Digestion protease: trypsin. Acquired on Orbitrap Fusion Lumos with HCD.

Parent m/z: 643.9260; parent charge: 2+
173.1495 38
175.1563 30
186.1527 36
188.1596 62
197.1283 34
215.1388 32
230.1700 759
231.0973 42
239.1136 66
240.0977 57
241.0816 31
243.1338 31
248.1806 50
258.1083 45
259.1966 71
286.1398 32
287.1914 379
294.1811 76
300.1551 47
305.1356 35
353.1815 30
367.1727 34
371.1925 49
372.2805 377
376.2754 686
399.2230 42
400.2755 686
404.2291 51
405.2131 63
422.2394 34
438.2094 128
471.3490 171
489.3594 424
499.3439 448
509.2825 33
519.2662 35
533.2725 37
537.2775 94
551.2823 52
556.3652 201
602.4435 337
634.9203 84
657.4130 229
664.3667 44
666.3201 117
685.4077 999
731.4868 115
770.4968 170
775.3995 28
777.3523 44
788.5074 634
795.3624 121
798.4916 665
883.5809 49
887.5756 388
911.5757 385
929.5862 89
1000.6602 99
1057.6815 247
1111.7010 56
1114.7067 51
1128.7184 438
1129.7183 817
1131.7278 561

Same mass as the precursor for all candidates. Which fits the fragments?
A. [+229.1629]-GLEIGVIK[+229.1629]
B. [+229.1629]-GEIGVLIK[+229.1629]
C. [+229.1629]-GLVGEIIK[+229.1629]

[+229.1629]-GLVGEIIK[+229.1629], labeled C.

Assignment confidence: very high, 99%
Fragment annotation: 215.1388 = internal EI-CO, 230.1700 = whole tag, 243.1338 = internal EI, 259.1966 = a1, 286.1398 = internal VGE, 287.1914 = b1, 300.1551 = internal GEI, 372.2805 = a2, 376.2754 = y1, 399.2230 = internal LVGE, 400.2755 = b2, 471.3490 = a3, 489.3594 = y2, 499.3439 = b3, 556.3652 = b4, 602.4435 = y3, 634.9203 = p-H2O(2+), 657.4130 = a5, 685.4077 = b5, 731.4868 = y4, 770.4968 = y5-H2O, 788.5074 = y5, 798.4916 = b6, 883.5809 = a7, 887.5756 = y6, 911.5757 = b7, 1000.6602 = y7